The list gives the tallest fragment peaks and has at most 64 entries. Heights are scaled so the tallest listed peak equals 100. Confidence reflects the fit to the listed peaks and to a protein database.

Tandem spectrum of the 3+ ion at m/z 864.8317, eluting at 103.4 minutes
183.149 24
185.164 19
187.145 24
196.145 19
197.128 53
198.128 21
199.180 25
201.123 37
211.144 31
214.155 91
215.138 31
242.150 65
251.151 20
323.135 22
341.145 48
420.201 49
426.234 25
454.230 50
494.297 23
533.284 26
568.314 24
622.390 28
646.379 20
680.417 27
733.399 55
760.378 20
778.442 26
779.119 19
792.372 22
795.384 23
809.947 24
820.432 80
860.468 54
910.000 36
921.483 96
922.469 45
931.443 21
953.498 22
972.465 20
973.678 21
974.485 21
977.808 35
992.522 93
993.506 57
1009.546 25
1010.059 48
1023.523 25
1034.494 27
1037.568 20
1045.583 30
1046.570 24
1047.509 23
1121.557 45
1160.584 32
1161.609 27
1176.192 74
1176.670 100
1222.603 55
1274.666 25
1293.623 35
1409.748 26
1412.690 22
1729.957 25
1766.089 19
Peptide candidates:
#1 QLPPTVVKPLILATEATSSLLGGMR, 0.99
Mods: none
Calculated monoisotopic mass: 2591.4720 Da
Mass error: +0.5 ppm
Cleavages seen: 12 of 24
Source protein: Autophagy-related protein 2 homolog A (ATG2A, Q2TAZ0)
Measured neutral mass: 2591.473 Da
Residues the ladder does not order: Q1-L2, P3-K8, P9-L12, G22-R25
Peaks accounted for: 921.48 = y9, 992.52 = y10, 214.16 = a2, 820.43 = y8, 1176.19 = y23++, 242.15 = b2, 733.40 = y7, 1222.60 = y12, 420.20 = y4, 1121.56 = y11, 1293.62 = y13, 622.39 = int(PPTVVK), 533.28 = y5, 1729.96 = y17, 494.30 = int(PPTVV), 646.38 = y6

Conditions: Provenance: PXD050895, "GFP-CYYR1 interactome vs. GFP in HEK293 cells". The sample is from Homo sapiens. Experimental condition: strain: HEK293; material: cell lysate; extract: GFP-Trap affinity pull-down. The proteins underwent trypsin digestion. Data were collected with HCD fragmentation on Q Exactive HF-X.